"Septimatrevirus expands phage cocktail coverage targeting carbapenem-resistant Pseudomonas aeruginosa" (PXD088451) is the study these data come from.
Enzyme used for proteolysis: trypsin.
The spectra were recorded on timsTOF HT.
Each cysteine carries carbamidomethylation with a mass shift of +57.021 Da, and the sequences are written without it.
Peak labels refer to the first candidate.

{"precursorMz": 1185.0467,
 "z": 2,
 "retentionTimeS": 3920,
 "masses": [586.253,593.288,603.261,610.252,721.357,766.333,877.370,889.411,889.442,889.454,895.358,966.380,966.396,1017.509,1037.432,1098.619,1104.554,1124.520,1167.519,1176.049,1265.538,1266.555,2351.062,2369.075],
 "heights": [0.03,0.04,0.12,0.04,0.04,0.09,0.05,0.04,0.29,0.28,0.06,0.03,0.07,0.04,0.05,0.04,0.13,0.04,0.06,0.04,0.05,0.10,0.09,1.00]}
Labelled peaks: y5 at 593.29, y6 at 721.36, y8 at 889.44, y9 at 1017.51, y10 at 1104.55, b6 at 603.26, b7 at 766.33, b8 at 895.36, b9 at 966.40, b10 at 1037.43, b12 at 1265.54, b8-H2O at 877.37, parent-H2O²⁺ at 1176.05, parent at 2369.08
Match: DLESSAYEAADLSQPAQEM[Oxidation]GLK
Posterior probability: 0.90
Molecular formula: C99H157N25O40S; Theoretical neutral mass: 2368.0740 Da; Measured neutral mass: 2368.079 Da; Order not fixed by the main ion series: D1-A6, D11-L12, P15-A16, E18-K22